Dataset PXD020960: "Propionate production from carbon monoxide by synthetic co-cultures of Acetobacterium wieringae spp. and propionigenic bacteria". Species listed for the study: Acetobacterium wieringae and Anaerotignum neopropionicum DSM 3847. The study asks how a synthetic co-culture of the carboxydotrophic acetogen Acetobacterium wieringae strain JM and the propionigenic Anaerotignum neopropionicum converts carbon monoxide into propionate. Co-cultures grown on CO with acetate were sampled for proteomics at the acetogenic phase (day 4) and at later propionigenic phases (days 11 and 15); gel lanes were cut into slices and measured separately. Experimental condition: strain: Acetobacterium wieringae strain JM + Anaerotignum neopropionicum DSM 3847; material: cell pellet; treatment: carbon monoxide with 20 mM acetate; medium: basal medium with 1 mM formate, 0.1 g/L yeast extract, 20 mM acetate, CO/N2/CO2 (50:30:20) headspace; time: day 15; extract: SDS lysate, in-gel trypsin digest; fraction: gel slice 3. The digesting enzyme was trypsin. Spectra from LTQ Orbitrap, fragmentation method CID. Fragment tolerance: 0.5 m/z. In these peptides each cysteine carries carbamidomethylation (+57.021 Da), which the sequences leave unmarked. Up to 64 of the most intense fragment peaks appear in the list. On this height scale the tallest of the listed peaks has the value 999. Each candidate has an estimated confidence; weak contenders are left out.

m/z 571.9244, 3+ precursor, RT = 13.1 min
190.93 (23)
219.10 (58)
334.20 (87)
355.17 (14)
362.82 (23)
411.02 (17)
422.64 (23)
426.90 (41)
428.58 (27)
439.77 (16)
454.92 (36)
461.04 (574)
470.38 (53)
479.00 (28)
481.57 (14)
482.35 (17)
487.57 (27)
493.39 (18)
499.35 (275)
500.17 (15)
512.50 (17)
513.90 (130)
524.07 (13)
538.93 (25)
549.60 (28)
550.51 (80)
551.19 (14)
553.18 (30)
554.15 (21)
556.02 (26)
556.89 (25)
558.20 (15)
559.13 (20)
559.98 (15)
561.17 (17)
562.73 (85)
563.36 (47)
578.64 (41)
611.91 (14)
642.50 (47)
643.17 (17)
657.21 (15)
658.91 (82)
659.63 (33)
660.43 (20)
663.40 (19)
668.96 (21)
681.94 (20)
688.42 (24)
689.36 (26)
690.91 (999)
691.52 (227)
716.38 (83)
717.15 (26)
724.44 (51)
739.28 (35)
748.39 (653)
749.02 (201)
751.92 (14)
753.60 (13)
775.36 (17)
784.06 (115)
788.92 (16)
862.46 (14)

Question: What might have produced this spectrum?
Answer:
1. FADPQESSKPM[Oxidation]SAM[Oxidation]R [near certain]

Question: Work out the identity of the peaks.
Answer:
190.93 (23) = ?
219.10 (58) = b2
334.20 (87) = b3
355.17 (14) = ?
362.82 (23) = y6++
411.02 (17) = ?
422.64 (23) = ?
426.90 (41) = y7++
428.58 (27) = ?
439.77 (16) = ?
454.92 (36) = ?
461.04 (574) = y12+++
470.38 (53) = y8++
479.00 (28) = ?
481.57 (14) = ?
482.35 (17) = ?
487.57 (27) = ?
493.39 (18) = ?
499.35 (275) = y13+++
500.17 (15) = ?
512.50 (17) = ?
513.90 (130) = y9++
524.07 (13) = ?
538.93 (25) = ?
549.60 (28) = ?
550.51 (80) = ?
551.19 (14) = ?
553.18 (30) = ?
554.15 (21) = ?
556.02 (26) = ?
556.89 (25) = ?
558.20 (15) = ?
559.13 (20) = ?
559.98 (15) = ?
561.17 (17) = ?
562.73 (85) = ?
563.36 (47) = ?
578.64 (41) = ?
611.91 (14) = ?
642.50 (47) = y11++
643.17 (17) = ?
657.21 (15) = ?
658.91 (82) = ?
659.63 (33) = ?
660.43 (20) = ?
663.40 (19) = ?
668.96 (21) = ?
681.94 (20) = ?
688.42 (24) = b6
689.36 (26) = ?
690.91 (999) = y12++
691.52 (227) = ?
716.38 (83) = ?
717.15 (26) = ?
724.44 (51) = y6
739.28 (35) = ?
748.39 (653) = y13++
749.02 (201) = ?
751.92 (14) = ?
753.60 (13) = ?
775.36 (17) = ?
784.06 (115) = y14++
788.92 (16) = ?
862.46 (14) = ?

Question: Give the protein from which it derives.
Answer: Dihydrolipoamide acetyltransferase component of pyruvate dehydrogenase complex (LNN31_03925, A0ABY6HGC1, Acetobacterium wieringae), residues 212 to 226; it is shared, with other genes numbering 2.

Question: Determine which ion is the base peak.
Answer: The peak at m/z 690.91 comes from y12++, that is, the last 12 residues (PQESSKPMSAMR), charge 2+.

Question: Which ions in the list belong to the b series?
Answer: b2, b3 and b6.